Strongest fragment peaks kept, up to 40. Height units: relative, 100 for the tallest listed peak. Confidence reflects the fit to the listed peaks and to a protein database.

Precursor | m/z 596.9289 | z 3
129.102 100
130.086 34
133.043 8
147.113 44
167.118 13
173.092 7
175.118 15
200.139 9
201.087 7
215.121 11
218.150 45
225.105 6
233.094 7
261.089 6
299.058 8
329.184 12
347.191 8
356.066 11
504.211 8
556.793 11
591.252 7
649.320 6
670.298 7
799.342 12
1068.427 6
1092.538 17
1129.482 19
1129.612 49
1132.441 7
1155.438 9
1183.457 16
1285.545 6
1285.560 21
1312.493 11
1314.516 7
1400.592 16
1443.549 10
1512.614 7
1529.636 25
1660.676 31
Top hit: KMEDGVGC[+57.0215]LETAEEAK and a sodium ion in place of a proton (+21.982 Da), position not fixed by the fragments - 90%
Taxon: Rattus norvegicus; Neutral mass: 1787.765 Da
What each peak is: 147.113 (y1+); 218.150 (y2+); 347.191 (y3+); 799.342 (y7+); 1129.482 (y10+); 1285.560 (y12+); 1400.592 (y13+); 1529.636 (y14+); 1660.676 (y15+); 504.211 (b4+); 129.102 (y1-H2O+); 130.086 (y1-NH3+); 200.139 (y2-H2O+); 329.184 (y3-H2O+); 1512.614 (y14-NH3+); 591.252 (prec-NH3+++); 173.092 (TA internal); 201.087 (AE internal); 233.094 (ME-CO internal); 261.089 (ME internal); 133.043 (imm. C(cam))

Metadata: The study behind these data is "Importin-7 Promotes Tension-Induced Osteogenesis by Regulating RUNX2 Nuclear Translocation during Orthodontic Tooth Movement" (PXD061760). The sample material stems from Rattus norvegicus. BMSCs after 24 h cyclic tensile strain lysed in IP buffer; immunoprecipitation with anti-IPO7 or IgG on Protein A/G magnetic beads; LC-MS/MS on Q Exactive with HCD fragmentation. Conditions of this sample: material: bone marrow mesenchymal stem cells (lysate); pull-down: anti-IPO7 antibody; extract: immunoprecipitate. Digestion of the proteins employed trypsin. MS instrument: Q Exactive. The peak lists were processed by MaxQuant, which moves fragments of known charge to their 1+ m/z.